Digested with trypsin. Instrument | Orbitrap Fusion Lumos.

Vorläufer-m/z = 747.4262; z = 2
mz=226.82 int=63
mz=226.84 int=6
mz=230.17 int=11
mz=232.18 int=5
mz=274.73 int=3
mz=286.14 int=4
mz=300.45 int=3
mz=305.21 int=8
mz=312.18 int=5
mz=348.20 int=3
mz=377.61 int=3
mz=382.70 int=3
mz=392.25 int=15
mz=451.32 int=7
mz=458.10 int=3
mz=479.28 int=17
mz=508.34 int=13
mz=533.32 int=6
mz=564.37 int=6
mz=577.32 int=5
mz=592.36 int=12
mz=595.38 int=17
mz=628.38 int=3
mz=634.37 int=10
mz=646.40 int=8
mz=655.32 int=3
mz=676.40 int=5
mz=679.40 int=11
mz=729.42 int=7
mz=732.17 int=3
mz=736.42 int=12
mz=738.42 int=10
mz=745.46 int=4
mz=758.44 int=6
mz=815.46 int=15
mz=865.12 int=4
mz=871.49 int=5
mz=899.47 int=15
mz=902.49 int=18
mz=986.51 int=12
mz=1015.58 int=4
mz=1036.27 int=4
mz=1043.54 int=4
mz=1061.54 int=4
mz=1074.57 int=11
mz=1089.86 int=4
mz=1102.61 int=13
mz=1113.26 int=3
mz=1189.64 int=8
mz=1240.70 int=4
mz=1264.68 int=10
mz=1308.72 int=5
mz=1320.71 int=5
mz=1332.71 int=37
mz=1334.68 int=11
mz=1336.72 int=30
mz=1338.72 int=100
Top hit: (tmtpro)-SSISGYSGK(tmtpro) (near certain, 99%)
PTMs: a TMTpro tag on the N-terminus and a TMTpro tag on K9
Elemental formula: C53[13C]14H110N12[15N]4O21
Precursor mass error: -0.3 ppm
Explained intensity: 32%
Bonds covered: 8 of 8
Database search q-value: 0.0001
Neutral mass: 1492.838 Da
Order not shown by the fragments: none
Assigned peaks:
ion	m/z
y1	451.32
y2	508.34
y3	595.38
y4	758.44
y5	815.46
y6	902.49
y7	1015.58
y8	1102.61
b1	392.25
b2	479.28
b3	592.36
b4	679.40
b5	736.42
b7	986.51
b8	1043.54
a3	564.37
prec-H2O++	738.42
tag ion	305.21